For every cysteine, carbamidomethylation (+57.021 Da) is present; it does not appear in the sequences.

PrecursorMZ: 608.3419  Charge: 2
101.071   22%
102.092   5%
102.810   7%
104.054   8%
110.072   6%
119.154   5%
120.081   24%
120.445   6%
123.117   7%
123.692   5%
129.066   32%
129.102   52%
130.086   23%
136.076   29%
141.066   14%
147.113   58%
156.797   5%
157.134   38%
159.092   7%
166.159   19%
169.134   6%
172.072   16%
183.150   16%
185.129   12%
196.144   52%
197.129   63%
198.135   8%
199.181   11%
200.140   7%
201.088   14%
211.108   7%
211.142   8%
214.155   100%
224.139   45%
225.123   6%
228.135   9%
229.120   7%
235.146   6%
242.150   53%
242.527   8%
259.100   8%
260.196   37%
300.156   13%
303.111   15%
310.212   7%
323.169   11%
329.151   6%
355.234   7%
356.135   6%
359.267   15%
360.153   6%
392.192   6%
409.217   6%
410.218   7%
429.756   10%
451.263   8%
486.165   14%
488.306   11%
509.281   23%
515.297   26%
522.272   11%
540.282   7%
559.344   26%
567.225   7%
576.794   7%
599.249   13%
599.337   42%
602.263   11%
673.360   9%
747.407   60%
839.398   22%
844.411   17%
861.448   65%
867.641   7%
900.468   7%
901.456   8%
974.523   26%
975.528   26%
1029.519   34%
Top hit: QLINGMAEVIK (0.99)
Molecular formula: C53H94N14O16S; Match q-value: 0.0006; Protein: Pentafunctional AROM polypeptide (DASC09_047580, A0AAV5QRL4); Residues: 184-194; Residues the ladder does not order: Q1-L2, G5-M6
Annotation: 147.113: y1+ | 260.196: y2+ | 359.267: y3+ | 488.306: y4+ | 559.344: y5+ | 747.407: y7+ | 861.448: y8+ | 974.523: y9+ | 242.150: b2+ | 355.234: b3+ | 129.102: y1-H2O+ | 130.086: y1-NH3+ | 673.360: y6-NH3+ | 224.139: b2-H2O+ | 225.123: b2-NH3+ | 451.263: b4-H2O+ | 839.398: b8-H2O+ | 101.071: a1+ | 214.155: a2+ | 599.337: prec-H2O++ | 172.072: int(NG) | 200.140: int(IN-CO) | 201.088: int(AE) | 211.108: int(EV-H2O) | 228.135: int(IN) | 229.120: int(EV) | 300.156: int(AEV) | 303.111: int(NGM) | 104.054: M immonium | 975.528: y9+ isotope

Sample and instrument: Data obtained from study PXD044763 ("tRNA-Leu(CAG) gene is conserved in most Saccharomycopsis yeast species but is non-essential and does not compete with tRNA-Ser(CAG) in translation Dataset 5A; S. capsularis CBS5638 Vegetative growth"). The sample under study is from Saccharomycopsis capsularis. Cells scraped from YPD agar; Preomics iST lysis, LysC/trypsin digestion, with or without iST column fractionation; C18 nanoLC (60 or 180 min gradient) on Q Exactive, data-dependent top-12 HCD. Recorded for this sample: strain: CBS5638; material: cells; time: 3 days (vegetative growth); medium: YPD agar. Proteins were subjected to digestion with trypsin. Acquired on Q Exactive. Where isotope peaks gave a fragment's charge, it was converted to its singly charged m/z.